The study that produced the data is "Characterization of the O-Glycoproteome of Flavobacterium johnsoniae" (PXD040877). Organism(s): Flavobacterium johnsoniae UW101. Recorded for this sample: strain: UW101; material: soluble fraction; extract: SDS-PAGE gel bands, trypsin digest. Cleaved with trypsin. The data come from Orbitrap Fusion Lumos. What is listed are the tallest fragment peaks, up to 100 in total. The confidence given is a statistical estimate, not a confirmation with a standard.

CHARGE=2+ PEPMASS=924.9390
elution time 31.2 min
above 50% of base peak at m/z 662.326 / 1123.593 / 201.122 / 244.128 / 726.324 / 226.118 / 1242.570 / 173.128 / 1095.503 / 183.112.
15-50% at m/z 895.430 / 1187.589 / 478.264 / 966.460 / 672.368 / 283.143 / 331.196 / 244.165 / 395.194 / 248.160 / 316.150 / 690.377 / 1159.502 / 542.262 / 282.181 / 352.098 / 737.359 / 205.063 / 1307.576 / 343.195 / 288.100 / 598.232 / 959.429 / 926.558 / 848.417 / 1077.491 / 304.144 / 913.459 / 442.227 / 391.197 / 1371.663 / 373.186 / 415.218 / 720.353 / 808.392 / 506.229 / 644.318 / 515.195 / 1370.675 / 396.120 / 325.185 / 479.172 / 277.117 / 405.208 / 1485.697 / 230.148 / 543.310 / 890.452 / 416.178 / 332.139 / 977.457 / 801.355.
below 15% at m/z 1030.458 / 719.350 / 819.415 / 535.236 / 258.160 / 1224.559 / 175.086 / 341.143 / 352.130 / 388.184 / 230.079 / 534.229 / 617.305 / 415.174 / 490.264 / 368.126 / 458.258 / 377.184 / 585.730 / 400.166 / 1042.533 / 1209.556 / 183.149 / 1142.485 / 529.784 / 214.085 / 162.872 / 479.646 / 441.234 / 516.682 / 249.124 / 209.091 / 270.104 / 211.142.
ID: VTVDKFEASAGW[Oxidation]FM[Oxidation]TK [fair, 75%] or none of these [speculative, 25%]
Ion assignments:
- 173.128: a2
- 183.112: b2-H2O
- 201.122: b2
- 230.148: y2-H2O
- 248.160: y2
- 282.181: b3-H2O
- 316.150: internal-TVD
- 331.196: y3-CH4SO
- 343.195: internal-VDK
- 377.184: y3-H2O
- 391.197: internal-DKF
- 395.194: y3
- 405.208: internal-KFE
- 415.218: b4
- 478.264: y4-CH4SO
- 490.264: internal-VDKF
- 542.262: y4
- 543.310: b5
- 598.232: internal-W[Oxidation]FM[Oxidation]T
- 672.368: b6-H2O
- 690.377: b6
- 726.324: y5-H2O
- 737.359: y6-CH4SO
- 801.355: y6
- 808.392: y7-CH4SO
- 819.415: b7
- 890.452: b8
- 895.430: y8-CH4SO
- 959.429: y8
- 966.460: y9-CH4SO
- 1030.458: y9
- 1095.503: y10-CH4SO
- 1142.485: y10-NH3
- 1159.502: y10
- 1242.570: y11-CH4SO
- 1370.675: y12-CH4SO
- 1485.697: y13-CH4SO